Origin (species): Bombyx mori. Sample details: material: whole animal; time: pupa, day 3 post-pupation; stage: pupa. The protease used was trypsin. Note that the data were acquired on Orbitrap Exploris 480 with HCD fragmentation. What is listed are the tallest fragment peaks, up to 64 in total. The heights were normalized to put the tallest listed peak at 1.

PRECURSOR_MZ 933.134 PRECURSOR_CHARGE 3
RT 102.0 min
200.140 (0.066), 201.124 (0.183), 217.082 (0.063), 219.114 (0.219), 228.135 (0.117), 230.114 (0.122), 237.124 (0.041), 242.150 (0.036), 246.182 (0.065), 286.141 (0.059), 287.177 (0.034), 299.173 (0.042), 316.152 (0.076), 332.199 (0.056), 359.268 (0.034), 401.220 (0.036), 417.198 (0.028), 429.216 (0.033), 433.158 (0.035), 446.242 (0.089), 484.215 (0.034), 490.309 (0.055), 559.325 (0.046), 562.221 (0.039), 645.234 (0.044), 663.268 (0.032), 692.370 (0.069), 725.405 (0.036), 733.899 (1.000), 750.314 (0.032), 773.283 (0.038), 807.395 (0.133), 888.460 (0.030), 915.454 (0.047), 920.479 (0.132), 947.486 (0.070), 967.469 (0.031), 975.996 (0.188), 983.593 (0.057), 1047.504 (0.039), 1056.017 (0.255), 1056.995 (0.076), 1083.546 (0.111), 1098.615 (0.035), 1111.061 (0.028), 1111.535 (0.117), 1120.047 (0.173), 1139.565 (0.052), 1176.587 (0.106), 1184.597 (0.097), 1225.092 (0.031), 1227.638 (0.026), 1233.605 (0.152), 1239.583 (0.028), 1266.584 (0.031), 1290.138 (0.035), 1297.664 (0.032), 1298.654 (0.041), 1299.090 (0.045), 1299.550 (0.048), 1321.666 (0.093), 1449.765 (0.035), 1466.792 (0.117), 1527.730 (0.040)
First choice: FAINLQC[Carbamidomethyl]GPNTDPRDDIALHLNFR
Est. probability: 90%
Other contenders: none in contention
Chemical formula: C122H189N37O37S
Calculated monoisotopic mass: 2796.3766 Da
Bonds covered: 10 of 23
From protein: Galectin (A0A8R2M687)
Order not fixed by the main ion series: F1-A2, P9-D12, P13-D15, I17-R24
Annotated peaks:
733.899  y12^2
1056.017  y18^2
219.114  b2
975.996  y17^2
1120.047  y19^2
1233.605  y21^2
1111.535  y19-17^2
1466.792  y12
228.135  int IN
1176.587  y20^2
446.242  b4
947.486  y16^2
200.140  int IN-28
217.082  int TD
983.593  y8
332.199  b3
559.325  b5
299.173  int AIN
1047.504  b19-18^2
242.150  int LQ
1098.615  y9
1290.138  y22^2
1449.765  y12-17
484.215  int DPRD
429.216  b4-17
1225.092  y21-17^2
Probably co-isolated: TVDTSEMVM[Oxidation]MKDDLTYLDSDMLVK (3+), giving b2 201.124, y2 246.182, b3 316.152, y3 359.268, b4 417.198, y4 490.309, y6 692.370, y7 807.395, y8 920.479, y9 1083.546, y10 1184.597, y13 1527.730